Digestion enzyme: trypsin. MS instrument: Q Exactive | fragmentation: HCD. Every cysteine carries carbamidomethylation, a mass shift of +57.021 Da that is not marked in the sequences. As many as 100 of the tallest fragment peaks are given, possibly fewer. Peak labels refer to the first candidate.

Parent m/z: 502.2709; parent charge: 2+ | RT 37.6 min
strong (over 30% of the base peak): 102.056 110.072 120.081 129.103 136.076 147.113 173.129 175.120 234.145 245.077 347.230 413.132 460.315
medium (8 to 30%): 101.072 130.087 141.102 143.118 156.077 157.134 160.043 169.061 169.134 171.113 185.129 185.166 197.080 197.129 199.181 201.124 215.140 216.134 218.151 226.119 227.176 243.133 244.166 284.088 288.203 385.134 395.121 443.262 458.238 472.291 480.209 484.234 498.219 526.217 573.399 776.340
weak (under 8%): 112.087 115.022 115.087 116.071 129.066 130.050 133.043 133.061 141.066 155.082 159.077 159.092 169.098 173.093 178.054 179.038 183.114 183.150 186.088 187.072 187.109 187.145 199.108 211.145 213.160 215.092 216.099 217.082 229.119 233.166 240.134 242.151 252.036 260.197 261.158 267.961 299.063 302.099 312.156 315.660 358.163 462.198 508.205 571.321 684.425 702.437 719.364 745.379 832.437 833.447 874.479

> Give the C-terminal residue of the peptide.
Lysine, i.e. K.

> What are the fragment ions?
y1 +K 147.113; y2 +S 234.145; y3 +I 347.230; y4 +I 460.315; y5 +I 573.399; y6 +E 702.437; b2 +EG 187.072; b3 +D 302.099; y1-H2O 129.103; y1-NH3 130.087; y2-H2O 216.134; y6-H2O 684.425; b2-H2O 169.061; b3-H2O 284.088; b4-H2O 413.132; b5-H2O 526.217; a1 102.056; a2 159.077; int. DEI 358.163

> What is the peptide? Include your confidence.
EGDEIIISK, high

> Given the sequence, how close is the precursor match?
A theoretical m/z of 502.2689 puts the error at +3.9 ppm.